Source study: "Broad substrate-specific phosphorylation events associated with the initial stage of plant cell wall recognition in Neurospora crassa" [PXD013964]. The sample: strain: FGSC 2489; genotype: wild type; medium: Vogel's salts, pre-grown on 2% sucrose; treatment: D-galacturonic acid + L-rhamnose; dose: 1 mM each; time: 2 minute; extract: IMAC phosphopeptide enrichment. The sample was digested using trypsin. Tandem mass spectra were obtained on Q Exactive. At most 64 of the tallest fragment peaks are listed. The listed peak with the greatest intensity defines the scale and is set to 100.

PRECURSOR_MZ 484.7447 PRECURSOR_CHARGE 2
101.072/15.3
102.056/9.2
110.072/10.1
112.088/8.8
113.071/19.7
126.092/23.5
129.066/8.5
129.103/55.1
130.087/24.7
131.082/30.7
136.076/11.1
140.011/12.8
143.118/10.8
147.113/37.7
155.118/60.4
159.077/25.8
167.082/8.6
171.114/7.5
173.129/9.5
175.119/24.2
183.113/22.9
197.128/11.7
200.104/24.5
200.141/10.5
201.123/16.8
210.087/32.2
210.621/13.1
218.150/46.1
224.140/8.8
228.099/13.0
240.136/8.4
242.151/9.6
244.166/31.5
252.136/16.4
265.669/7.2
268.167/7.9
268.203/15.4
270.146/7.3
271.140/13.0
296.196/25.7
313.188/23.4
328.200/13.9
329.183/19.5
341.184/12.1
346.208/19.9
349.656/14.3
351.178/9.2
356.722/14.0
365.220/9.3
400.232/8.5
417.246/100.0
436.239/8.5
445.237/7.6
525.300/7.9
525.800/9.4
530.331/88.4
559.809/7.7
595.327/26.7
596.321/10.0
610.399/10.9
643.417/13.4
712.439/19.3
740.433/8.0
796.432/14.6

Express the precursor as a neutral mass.
967.475 Da = 2 × (m/z − 1.00728).

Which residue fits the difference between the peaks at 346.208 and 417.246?
The spacing comes out at 71.038. That corresponds to alanine (A), residue mass 71.037.

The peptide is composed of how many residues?
The peptide is 9 residues long.

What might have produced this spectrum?
ASS[+79.9663]LIAQAK (confident, 98%)

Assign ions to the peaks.
mz,ion
101.072,immonium Q
129.103,y1-H2O
130.087,y1-NH3
131.082,a2
147.113,y1
159.077,b2
200.104,int. AQ
200.141,y2-H2O
201.123,y2-NH3
218.150,y2
228.099,b3-H3PO4
265.669,y5++
271.140,int. AQA
313.188,int. IAQ
328.200,y3-H2O
329.183,y3-NH3
341.184,b4-H3PO4
346.208,y3
356.722,y7-H3PO4++
417.246,y4
525.300,b6-H3PO4
530.331,y5
643.417,y6
712.439,y7-H3PO4

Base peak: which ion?
At m/z 417.246 the ion is y4, which denotes the last 4 residues (AQAK), charge 1+.

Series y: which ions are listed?
y1, y2, y3, y4, y5 and y6.

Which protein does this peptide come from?
Protein phosphatase 2C isoform beta (NCU00434, Q7RXS5), residues 90 to 98.